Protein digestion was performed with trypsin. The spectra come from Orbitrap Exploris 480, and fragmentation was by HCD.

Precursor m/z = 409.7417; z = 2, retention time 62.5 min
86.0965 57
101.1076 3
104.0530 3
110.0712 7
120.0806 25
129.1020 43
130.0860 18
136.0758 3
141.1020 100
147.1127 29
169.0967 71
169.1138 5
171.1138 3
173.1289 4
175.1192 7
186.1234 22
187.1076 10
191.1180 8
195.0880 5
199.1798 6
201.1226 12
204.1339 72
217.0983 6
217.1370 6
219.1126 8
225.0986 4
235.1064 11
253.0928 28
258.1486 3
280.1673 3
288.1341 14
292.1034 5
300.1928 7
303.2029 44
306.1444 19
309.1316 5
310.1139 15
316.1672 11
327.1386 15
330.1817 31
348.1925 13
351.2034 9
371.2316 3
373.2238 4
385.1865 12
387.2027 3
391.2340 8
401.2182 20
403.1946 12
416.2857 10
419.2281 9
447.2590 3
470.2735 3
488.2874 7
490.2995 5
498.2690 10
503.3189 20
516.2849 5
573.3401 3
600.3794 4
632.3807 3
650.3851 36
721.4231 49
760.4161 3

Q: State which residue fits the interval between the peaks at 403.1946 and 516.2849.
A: Spacing 113.0903 -> leucine or isoleucine (L/I), residue mass 113.0841.

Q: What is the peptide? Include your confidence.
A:
- PAFSLVGK - 0.99

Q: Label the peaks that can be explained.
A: 147.1127 [y1], 204.1339 [y2], 303.2029 [y3], 416.2857 [y4], 503.3189 [y5], 650.3851 [y6], 721.4231 [y7], 169.0967 [b2], 316.1672 [b3], 403.1946 [b4], 516.2849 [b5], 129.1020 [y1-H2O], 130.0860 [y1-NH3], 186.1234 [y2-H2O], 187.1076 [y2-NH3], 632.3807 [y6-H2O], 385.1865 [b4-H2O], 498.2690 [b5-H2O], 141.1020 [a2], 488.2874 [a5], 173.1289 [internal SL-CO], 191.1180 [internal AF-CO], 201.1226 [internal SL], 217.0983 [internal FS-H2O], 219.1126 [internal AF], 235.1064 [internal FS], 288.1341 [internal AFS-H2O], 300.1928 [internal SLV], 306.1444 [internal AFS], 330.1817 [internal FSL-H2O], 348.1925 [internal FSL], 419.2281 [internal AFSL], 447.2590 [internal FSLV], 86.0965 [immonium L/I], 101.1076 [immonium K], 120.0806 [immonium F]

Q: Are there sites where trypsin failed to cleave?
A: No.

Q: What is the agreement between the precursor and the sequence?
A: The m/z calculates to 409.7422, so the error is -1.1 ppm.